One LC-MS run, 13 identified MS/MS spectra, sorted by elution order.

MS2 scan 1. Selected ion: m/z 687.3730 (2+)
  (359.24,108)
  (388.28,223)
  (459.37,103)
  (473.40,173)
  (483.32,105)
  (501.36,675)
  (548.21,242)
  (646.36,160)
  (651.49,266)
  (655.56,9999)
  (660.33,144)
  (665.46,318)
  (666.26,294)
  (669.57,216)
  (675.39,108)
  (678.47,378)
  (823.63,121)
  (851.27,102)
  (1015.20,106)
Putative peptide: [TMT6plex]-EYETVM[Oxidation]K[TMT6plex]
Probability: 90%
Molecular formula: C55[13C]8H102N10[15N]2O19S
Measured neutral mass: 1372.731 Da
Order taken from the database: E1-E3, T4-K7
Peak labels:
651.49  b3
678.47  prec-H2O++

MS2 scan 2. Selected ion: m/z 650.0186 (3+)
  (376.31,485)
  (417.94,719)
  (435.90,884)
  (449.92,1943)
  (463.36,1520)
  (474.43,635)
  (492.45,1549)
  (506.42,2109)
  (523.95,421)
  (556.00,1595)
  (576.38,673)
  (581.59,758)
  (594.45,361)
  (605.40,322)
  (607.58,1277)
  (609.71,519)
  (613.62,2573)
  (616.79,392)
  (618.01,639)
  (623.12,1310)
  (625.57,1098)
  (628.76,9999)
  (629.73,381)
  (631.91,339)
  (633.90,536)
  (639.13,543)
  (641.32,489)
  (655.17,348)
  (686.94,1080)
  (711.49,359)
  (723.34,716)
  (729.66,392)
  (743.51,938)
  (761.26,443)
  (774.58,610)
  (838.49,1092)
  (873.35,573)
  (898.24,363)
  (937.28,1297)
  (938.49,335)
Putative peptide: [TMT6plex]-QQQM[Oxidation]HIVDM[Oxidation]LSK[TMT6plex]
Probability: 99%
Molecular formula: C77[13C]8H144N20[15N]2O25S2
Measured neutral mass: 1947.034 Da
Order taken from the database: Q1-M4
Peak labels:
376.31  y1
463.36  y2
576.38  y3
838.49  y5
937.28  y6
594.45  y8++
761.26  b4
449.92  b5++
506.42  b6++
556.00  b7++
613.62  b8++
686.94  b9++
743.51  b10++ or b4-H2O

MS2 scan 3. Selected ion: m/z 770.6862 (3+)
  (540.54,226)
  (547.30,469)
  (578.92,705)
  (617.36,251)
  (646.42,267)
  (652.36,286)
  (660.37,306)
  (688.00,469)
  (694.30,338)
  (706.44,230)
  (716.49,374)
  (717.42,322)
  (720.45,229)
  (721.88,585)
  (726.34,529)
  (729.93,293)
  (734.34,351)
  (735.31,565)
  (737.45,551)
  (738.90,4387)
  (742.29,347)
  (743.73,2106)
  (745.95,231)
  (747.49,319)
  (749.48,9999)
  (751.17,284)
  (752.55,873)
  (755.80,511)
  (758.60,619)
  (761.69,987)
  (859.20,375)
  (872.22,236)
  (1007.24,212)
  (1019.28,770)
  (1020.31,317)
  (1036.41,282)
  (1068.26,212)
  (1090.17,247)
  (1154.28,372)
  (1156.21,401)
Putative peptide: [TMT6plex]-DSDLM[Oxidation]EAFHC[Carbamidomethyl]NQTQVNR
Probability: 99%
Molecular formula: C91[13C]4H149N28[15N]O34S2
Measured neutral mass: 2309.037 Da
Order taken from the database: D1-M5, E6-A7, N11-N16
Peak labels:
859.20  y7
1019.28  y8
752.55  y12++
1007.24  b7
1154.28  b8
1068.26  b16++
743.73  y12-NH3++ or y12-H2O++
1020.31  y8 13C

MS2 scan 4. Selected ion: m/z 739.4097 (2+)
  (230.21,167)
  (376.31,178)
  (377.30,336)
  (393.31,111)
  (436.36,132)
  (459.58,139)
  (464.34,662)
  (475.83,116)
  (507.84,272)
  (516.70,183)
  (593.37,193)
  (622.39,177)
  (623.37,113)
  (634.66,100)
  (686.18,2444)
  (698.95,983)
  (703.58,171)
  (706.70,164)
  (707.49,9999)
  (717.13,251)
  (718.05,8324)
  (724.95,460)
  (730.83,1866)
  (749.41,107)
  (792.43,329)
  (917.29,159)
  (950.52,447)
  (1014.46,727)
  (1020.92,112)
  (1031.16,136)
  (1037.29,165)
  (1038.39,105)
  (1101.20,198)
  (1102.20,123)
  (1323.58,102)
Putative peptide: [TMT6plex]-FSPPPAM[Oxidation]EK[TMT6plex]
Probability: 90%
Molecular formula: C62[13C]8H110N12[15N]2O18S
Measured neutral mass: 1476.805 Da
Order taken from the database: P3-K9
Peak labels:
1014.46  y7
507.84  y7++
377.30  b1
464.34  b2

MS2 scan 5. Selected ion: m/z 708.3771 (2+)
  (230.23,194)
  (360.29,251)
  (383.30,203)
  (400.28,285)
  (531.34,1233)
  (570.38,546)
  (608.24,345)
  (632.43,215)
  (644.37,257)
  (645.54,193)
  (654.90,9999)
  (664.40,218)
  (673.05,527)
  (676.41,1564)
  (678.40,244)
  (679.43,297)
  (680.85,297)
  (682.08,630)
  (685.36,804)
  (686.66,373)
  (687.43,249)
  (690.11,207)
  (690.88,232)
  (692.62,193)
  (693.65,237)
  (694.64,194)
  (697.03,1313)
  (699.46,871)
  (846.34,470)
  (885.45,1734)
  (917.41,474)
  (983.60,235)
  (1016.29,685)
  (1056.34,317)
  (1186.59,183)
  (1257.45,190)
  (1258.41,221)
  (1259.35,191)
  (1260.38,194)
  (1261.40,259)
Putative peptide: [TMT6plex]-SVDWEAVPQR
Probability: 99%
Molecular formula: C60[13C]4H99N16[15N]O19
Measured neutral mass: 1414.740 Da
Order taken from the database: S1-D3, W4-E5, P8-R10
Peak labels:
400.28  y3
570.38  y5
885.45  y7
531.34  b3
846.34  b5
917.41  b6
383.30  y3-NH3
983.60  y8-NH3

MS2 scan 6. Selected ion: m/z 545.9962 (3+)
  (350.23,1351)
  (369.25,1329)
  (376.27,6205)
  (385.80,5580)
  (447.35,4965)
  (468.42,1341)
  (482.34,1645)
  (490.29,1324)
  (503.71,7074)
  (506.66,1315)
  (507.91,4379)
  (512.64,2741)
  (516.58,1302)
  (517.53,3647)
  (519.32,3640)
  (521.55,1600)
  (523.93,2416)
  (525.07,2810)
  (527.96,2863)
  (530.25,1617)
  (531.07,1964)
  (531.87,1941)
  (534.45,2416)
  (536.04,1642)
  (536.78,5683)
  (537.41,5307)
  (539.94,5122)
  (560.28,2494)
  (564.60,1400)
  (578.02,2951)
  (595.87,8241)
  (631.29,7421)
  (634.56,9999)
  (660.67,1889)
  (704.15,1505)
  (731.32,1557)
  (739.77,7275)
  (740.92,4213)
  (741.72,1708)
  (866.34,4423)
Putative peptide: [TMT6plex]-SSLPRPSSILPPR
Probability: 99%
Molecular formula: C70[13C]4H127N20[15N]O20
Measured neutral mass: 1634.967 Da
Order taken from the database: S2-L3, P4-S8, P11-R13
Peak labels:
369.25  y3
482.34  y4
660.67  y12++
517.53  b3
521.55  b8++
578.02  b9++
634.56  b10++
376.27  a2

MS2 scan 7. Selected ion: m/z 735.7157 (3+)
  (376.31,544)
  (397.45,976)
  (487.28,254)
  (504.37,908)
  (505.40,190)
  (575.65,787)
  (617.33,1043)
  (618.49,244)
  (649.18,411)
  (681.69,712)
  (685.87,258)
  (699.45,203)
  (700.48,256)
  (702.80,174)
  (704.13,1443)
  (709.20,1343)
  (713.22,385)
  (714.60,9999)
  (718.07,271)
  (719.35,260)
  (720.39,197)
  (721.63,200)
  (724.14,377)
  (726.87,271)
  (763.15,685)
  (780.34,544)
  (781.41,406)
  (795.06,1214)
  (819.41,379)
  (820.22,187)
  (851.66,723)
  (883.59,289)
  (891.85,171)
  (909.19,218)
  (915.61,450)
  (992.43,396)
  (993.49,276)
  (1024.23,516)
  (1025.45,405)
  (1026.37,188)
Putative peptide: [TMT6plex]-ERYDNLEM[Oxidation]EYLQK[TMT6plex]
Probability: 99%
Molecular formula: C91[13C]8H155N21[15N]2O31S
Measured neutral mass: 2204.125 Da
Order taken from the database: E1-D4, N5-E9
Peak labels:
376.31  y1
504.37  y2
617.33  y3
780.34  y4
397.45  b4++
713.22  b9++
795.06  b10++
851.66  b11++
704.13  b9-H2O++
505.40  y2 13C
618.49  y3 13C

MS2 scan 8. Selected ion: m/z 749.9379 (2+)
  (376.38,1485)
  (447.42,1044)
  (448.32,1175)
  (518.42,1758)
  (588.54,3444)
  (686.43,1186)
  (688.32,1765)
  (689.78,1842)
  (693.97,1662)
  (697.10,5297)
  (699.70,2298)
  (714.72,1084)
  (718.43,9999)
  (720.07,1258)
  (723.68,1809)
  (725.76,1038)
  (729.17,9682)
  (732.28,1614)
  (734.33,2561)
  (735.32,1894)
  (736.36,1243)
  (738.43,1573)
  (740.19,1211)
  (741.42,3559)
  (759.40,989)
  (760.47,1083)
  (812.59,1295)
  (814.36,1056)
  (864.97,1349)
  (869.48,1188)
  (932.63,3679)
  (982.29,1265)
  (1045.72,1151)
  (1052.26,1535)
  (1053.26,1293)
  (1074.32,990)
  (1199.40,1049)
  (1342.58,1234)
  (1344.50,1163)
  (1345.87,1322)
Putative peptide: [TMT6plex]-AFYEAGIAAK[TMT6plex]
Probability: 90%
Molecular formula: C65[13C]8H113N13[15N]2O18
Measured neutral mass: 1497.861 Da
Order taken from the database: A1-F2, Y3-E4, G6-I7
Peak labels:
376.38  y1
447.42  y2
518.42  y3
688.32  y5
759.40  y6
448.32  b2
740.19  b4

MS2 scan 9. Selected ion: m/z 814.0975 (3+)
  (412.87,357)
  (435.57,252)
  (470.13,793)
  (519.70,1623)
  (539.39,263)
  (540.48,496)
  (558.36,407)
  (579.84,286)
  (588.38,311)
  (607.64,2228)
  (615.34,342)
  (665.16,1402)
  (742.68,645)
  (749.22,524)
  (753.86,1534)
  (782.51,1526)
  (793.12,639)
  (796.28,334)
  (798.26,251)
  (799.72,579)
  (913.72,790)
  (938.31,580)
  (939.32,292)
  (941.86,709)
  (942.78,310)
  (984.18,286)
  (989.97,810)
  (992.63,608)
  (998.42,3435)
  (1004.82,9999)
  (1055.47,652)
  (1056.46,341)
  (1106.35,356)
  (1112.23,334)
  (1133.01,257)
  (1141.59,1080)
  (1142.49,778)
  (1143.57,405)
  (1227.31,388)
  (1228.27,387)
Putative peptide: [TMT6plex]-TVQGPPTSDDIFEREYK[TMT6plex]
Probability: 90%
Molecular formula: C103[13C]8H172N24[15N]2O35
Measured neutral mass: 2439.271 Da
Order taken from the database: V2-Q3, P5-D9, I11-E13, R14-E15, Y16-K17
Peak labels:
539.39  y2
412.87  y4++
607.64  y7++
665.16  y8++
913.72  y13++
1055.47  y16++
558.36  b3
615.34  b4

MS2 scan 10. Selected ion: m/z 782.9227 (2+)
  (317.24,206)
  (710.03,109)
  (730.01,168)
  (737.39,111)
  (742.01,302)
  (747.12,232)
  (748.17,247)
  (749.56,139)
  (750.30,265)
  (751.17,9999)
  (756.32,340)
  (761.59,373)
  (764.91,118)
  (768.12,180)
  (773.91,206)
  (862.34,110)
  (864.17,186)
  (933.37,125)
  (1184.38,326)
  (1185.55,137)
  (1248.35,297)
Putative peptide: [TMT6plex]-SPAM[Oxidation]AGGLFAIER
Probability: 90%
Molecular formula: C66[13C]4H114N17[15N]O20S
Measured neutral mass: 1563.831 Da
Order taken from the database: P2-G7, L8-R13
Peak labels:
748.17  y6
1248.35  y12
317.24  b1
742.01  b6-H2O
773.91  prec-H2O++

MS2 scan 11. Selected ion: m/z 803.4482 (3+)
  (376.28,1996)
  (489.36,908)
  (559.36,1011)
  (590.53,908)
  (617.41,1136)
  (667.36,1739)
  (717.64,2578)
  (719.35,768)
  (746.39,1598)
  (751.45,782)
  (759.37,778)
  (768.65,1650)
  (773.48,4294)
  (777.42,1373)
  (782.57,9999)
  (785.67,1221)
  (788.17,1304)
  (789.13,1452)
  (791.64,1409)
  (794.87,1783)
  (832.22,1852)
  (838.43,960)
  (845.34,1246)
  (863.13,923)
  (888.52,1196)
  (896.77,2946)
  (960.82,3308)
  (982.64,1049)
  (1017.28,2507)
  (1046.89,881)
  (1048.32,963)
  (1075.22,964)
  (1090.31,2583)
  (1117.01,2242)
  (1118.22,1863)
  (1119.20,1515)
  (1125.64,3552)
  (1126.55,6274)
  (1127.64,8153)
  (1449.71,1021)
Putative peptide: [TMT6plex]-SQC[Carbamidomethyl]EELK[TMT6plex]TEVEQLK[TMT6plex]
Probability: 99%
Molecular formula: C95[13C]12H181N22[15N]3O34S
Measured neutral mass: 2407.323 Da
Order taken from the database: C3-E4, L6-K7, T8-E9
Peak labels:
376.28  y1
489.36  y2
617.41  y3
746.39  y4
773.48  y9++
838.43  y10++
982.64  y12++
1046.89  y13++
863.13  b5
667.36  b7++
782.57  b9++
832.22  b10++
896.77  b11++
960.82  b12++
1017.28  b13++
845.34  y5 or b5-H2O

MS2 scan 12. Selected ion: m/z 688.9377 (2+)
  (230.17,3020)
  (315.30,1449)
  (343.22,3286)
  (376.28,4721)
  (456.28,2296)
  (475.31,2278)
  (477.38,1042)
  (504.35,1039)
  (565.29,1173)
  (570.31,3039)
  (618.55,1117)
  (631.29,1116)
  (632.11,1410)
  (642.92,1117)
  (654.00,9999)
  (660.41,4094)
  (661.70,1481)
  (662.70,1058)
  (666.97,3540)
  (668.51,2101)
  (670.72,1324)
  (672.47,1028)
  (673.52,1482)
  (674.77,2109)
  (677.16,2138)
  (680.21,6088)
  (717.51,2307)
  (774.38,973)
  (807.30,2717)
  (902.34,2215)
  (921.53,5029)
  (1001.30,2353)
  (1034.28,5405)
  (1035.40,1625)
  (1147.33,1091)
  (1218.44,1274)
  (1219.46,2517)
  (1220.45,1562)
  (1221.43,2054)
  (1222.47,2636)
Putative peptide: [TMT6plex]-ILNFGQVK[TMT6plex]
Probability: 98%
Molecular formula: C59[13C]8H111N13[15N]2O15
Measured neutral mass: 1375.861 Da
Order taken from the database: none
Peak labels:
376.28  y1
475.31  y2
660.41  y4
921.53  y6
343.22  b1
456.28  b2
570.31  b3
717.51  b4
774.38  b5
902.34  b6
315.30  a1
680.21  prec-H2O++

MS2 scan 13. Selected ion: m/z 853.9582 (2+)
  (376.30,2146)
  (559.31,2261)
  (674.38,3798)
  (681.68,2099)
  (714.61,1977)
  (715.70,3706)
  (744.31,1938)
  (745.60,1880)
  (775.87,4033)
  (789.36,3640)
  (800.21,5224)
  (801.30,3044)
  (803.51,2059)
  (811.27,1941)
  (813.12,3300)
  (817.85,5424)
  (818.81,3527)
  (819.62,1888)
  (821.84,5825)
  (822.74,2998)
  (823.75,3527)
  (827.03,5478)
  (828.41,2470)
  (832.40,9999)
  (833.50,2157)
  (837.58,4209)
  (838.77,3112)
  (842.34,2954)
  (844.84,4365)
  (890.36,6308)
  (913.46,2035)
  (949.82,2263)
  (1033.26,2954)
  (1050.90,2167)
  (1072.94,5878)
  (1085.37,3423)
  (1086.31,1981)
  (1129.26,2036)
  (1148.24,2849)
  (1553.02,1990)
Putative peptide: [TMT6plex]-TLDDMISYYK[TMT6plex]
Probability: 90%
Molecular formula: C72[13C]8H125N13[15N]2O23S
Measured neutral mass: 1705.902 Da
Order taken from the database: T1-D3, M5-I6, S7-Y9
Peak labels:
376.30  y1
789.36  y4
1033.26  y6
1148.24  y7
559.31  b3
674.38  b4
844.84  prec-H2O++

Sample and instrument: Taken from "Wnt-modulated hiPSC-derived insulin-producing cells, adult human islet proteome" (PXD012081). organism=Homo sapiens. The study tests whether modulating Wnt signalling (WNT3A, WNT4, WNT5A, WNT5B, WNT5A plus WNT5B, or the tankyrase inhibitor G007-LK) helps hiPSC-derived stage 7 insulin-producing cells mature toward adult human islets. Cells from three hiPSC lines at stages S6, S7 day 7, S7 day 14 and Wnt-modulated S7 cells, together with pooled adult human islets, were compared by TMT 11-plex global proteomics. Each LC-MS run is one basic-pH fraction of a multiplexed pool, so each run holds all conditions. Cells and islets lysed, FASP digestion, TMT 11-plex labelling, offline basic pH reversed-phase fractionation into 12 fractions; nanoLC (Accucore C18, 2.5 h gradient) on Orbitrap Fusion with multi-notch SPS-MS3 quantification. Experimental condition: run type: fraction series; material: hiPSC-derived pancreatic endocrine cells and adult pancreatic islets (mixed in TMT pool); extract: basic pH reversed-phase peptide fraction. The protein sample was treated with trypsin for digestion. Instrument = Orbitrap Fusion; fragmentation = CID. MS2 resolution: low (0.5 m/z tolerance).